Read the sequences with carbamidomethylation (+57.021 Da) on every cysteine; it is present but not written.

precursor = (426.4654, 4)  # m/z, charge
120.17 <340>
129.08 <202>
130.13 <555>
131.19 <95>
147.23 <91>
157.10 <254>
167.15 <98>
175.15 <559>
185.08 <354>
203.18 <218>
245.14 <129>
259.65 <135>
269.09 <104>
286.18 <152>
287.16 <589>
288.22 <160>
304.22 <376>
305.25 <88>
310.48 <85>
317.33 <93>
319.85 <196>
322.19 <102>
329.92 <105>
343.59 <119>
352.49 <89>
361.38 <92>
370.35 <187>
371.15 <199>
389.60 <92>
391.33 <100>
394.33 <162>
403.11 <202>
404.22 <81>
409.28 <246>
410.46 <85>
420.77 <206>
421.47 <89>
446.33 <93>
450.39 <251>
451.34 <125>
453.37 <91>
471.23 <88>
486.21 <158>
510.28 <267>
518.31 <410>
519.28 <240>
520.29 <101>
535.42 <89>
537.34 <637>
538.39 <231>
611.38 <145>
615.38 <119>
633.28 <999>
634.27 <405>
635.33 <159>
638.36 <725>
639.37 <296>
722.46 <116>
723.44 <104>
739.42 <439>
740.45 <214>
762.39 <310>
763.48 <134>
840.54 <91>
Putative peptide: FRVDDETTTTSFRK
Assignment confidence: near certain, 99%
Modified residues: none; Elemental formula: C73H115N21O26; Calculated mass: 1701.8322 Da; Precursor mass error: +0.2 ppm; Intensity explained: 59%; Bonds covered: 10 of 13; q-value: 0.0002; Order taken from the database: F1-R2, V3-D4, F12-R13
What each peak is: 633.28 = b5, 638.36 = y5, 537.34 = y4, 287.16 = b2-NH3, 130.13 = y1-NH3, 739.42 = y6, 518.31 = b4, 634.27 = b5 M+1, 304.22 = b2, 120.17 = imm F, 762.39 = b6, 639.37 = y5 M+1, 450.39 = y3, 538.39 = y4 M+1, 740.45 = y6 M+1, 420.77 = y7++, 129.08 = y1-H2O, 319.85 = y5++, 370.35 = y6++, 286.18 = b2-H2O or y2-NH3, 259.65 = b4++, 763.48 = b6 M+1, 317.33 = b5++, 840.54 = y7, 147.23 = y1, 471.23 = y8++

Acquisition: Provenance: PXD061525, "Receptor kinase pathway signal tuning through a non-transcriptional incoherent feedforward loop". Species: Arabidopsis thaliana. Experimental condition: treatment: mock; material: seedlings; time: 2 h treatment; extract: anti-GFP immunoprecipitate, MAKR5 gel band 60-100 kDa. The digesting enzyme was trypsin. Data acquired on Orbitrap Fusion. Fragment masses are of low resolution, good to about 0.5 m/z.